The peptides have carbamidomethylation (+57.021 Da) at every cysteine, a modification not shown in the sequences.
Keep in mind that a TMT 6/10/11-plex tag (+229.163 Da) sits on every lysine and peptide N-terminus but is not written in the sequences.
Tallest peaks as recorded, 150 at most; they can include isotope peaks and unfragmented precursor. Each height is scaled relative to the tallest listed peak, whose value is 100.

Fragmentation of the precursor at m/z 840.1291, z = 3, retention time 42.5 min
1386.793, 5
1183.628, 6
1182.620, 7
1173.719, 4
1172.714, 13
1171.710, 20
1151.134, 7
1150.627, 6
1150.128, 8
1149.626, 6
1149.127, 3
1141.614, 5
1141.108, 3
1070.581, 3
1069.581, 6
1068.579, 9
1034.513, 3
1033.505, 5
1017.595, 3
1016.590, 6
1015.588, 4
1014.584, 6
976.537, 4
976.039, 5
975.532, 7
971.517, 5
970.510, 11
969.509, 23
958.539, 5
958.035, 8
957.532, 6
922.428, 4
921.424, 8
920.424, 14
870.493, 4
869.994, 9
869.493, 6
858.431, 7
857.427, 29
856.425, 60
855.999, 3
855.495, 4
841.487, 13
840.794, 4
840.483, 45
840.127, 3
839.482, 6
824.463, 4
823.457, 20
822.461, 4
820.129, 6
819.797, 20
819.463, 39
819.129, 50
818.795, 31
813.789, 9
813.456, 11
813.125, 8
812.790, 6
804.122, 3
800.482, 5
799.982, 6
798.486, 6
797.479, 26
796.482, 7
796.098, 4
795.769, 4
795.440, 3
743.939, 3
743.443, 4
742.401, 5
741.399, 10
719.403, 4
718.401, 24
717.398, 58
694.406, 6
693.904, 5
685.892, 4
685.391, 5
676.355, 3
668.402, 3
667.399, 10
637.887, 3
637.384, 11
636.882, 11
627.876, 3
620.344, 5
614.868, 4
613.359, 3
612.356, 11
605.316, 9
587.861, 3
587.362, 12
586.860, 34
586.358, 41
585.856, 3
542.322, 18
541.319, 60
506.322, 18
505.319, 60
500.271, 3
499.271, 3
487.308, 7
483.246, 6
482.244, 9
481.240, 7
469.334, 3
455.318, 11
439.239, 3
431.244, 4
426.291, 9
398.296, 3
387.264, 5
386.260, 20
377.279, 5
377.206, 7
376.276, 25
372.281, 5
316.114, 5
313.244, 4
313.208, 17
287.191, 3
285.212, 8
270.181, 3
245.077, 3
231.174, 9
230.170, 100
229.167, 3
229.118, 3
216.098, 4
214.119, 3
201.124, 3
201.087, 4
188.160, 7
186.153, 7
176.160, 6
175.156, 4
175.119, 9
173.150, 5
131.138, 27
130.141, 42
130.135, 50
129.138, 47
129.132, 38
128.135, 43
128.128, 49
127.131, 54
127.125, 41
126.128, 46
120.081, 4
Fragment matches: 376.276 = y1 +K, 505.319 = y2 +E, 620.344 = y3 +D, 717.398 = y4 +P, 1171.710 = y6 +PK, 586.358 = y6²⁺, 636.882 = y7²⁺ +T, 1386.793 = y8 +N, 693.904 = y8²⁺, 743.443 = y9²⁺ +V, 799.982 = y10²⁺ +I, 957.532 = y13²⁺ +AED, 377.206 = b1 +M[+15.9949], 605.316 = b3 +LD, 676.355 = b4 +A, 920.424 = b6 +ED, 1033.505 = b7 +I, 487.308 = y2-H2O, 627.876 = y7-H2O²⁺, 685.391 = y8-NH3²⁺, 426.291 = b2-CH4SO, 541.319 = b3-CH4SO, 612.356 = b4-CH4SO, 741.399 = b5-CH4SO, 856.425 = b6-CH4SO, 969.509 = b7-CH4SO, 1068.579 = b8-CH4SO, 1182.620 = b9-CH4SO, 818.795 = precursor-CH4SO³⁺, 840.127 = precursor³⁺, 316.114 = DAE internal, 667.399 = PKPD internal, 230.170 = intact tag, 126.128 = reporter ion, 127.125 = reporter ion, 127.131 = reporter ion, 128.128 = reporter ion, 128.135 = reporter ion, 129.132 = reporter ion, 129.138 = reporter ion, 130.135 = reporter ion, 130.141 = reporter ion, 131.138 = reporter ion, 231.174 = intact tag 13C, 377.279 = y1 13C, 506.322 = y2 13C, 542.322 = b3-CH4SO 13C, 586.860 = y6²⁺ 13C, 587.362 = y6²⁺ 13C2, 587.861 = y6²⁺ 13C3, 613.359 = b4-CH4SO 13C, 637.384 = y7²⁺ 13C, 637.887 = y7²⁺ 13C2, 668.402 = PKPD internal 13C, 685.892 = y8-NH3²⁺ 13C, 694.406 = y8²⁺ 13C, 718.401 = y4 13C, 719.403 = y4 13C2, 742.401 = b5-CH4SO 13C, 743.939 = y9²⁺ 13C, 800.482 = y10²⁺ 13C, 819.129 = precursor-CH4SO³⁺ 13C, 819.463 = precursor-CH4SO³⁺ 13C2, 819.797 = precursor-CH4SO³⁺ 13C3, 857.427 = b6-CH4SO 13C, 858.431 = b6-CH4SO 13C2, 921.424 = b6 13C, 922.428 = b6 13C2, 958.035 = y13²⁺ 13C, 958.539 = y13²⁺ 13C2, 970.510 = b7-CH4SO 13C, 971.517 = b7-CH4SO 13C2, 1034.513 = b7 13C, 1069.581 = b8-CH4SO 13C, 1070.581 = b8-CH4SO 13C2, 1172.714 = y6 13C, 1173.719 = y6 13C2, 1183.628 = b9-CH4SO 13C
Best match: M[+15.9949]LDAEDIVNTPKPDEK
Confidence: very high
Modified residues: oxidation on M1; Molecular formula: C101[13C]12H187N22[15N]3O36S; Error: +2.0 ppm; Matched intensity: 75%; Bonds covered: 12 of 15; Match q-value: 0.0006; From protein: Alpha-actinin-3 (Actn3, O88990)

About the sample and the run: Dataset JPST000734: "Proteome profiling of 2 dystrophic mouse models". Organism of origin: Mus musculus. Sample conditions: strain: C57BL/6 background; material: tibialis anterior muscle; health: mixed: healthy and Duchenne muscular dystrophy models; time: 80 weeks of age; multiplexed genotypes: wild type, mdx, mdx52 (3 mice each); fraction: IEF fraction 09. Digest: trypsin. Acquisition: HCD on Q Exactive.